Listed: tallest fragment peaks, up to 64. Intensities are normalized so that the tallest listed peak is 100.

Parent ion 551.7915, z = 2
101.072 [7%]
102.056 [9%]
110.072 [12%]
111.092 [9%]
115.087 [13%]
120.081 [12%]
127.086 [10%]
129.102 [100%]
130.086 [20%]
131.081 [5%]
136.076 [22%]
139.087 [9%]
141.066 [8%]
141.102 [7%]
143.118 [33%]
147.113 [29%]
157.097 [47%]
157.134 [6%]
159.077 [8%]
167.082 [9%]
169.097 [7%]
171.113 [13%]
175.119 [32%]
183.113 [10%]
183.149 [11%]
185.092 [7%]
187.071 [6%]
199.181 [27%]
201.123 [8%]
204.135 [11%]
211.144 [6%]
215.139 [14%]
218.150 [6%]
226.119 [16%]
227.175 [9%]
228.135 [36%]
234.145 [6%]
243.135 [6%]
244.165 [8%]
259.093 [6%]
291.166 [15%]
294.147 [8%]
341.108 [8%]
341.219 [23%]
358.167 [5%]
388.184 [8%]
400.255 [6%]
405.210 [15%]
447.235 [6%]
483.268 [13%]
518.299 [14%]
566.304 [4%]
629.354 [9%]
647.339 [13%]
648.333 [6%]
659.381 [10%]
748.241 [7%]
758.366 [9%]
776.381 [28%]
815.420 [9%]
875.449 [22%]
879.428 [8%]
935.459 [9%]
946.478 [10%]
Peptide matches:
- GVAVEELNSGK, 0.99
Precursor mass error: +1.7 ppm
Explained intensity: 53%
Bonds covered: 9 of 10
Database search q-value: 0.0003
Order taken from the database: G1-V2
Peak labels: a2 (129.102), b2 (157.097), b3 (228.135), internal-VA-28 (143.118), y1 (147.113), y7 (776.381), y8 (875.449), y1-17 (130.086), y4 (405.210), y3 (291.166), y5 (518.299), internal-EL-28 (215.139), internal-VA (171.113), y6 (647.339), y2 (204.135), y9 (946.478), Imm-E (102.056), b2-18 (139.087), y7-18 (758.366), y4-17 (388.184), internal-EE (259.093), internal-EL (243.135)

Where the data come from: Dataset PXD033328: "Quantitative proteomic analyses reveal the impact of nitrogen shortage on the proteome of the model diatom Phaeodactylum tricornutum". Species sampled: Phaeodactylum tricornutum. 20 µg protein stacked in NuPAGE gel, in-gel trypsin digestion, tip-based strong cation exchange into 4 fractions, C18 desalting; nanoLC (Reprosil C18, 140 min gradient) on Q Exactive HF, data-dependent MS/MS. Experimental condition: strain: Pt1 CCMP2561; material: cells; time: 7 days. Proteins were cut into peptides with trypsin. Instrument: Q Exactive HF (fragmentation by HCD).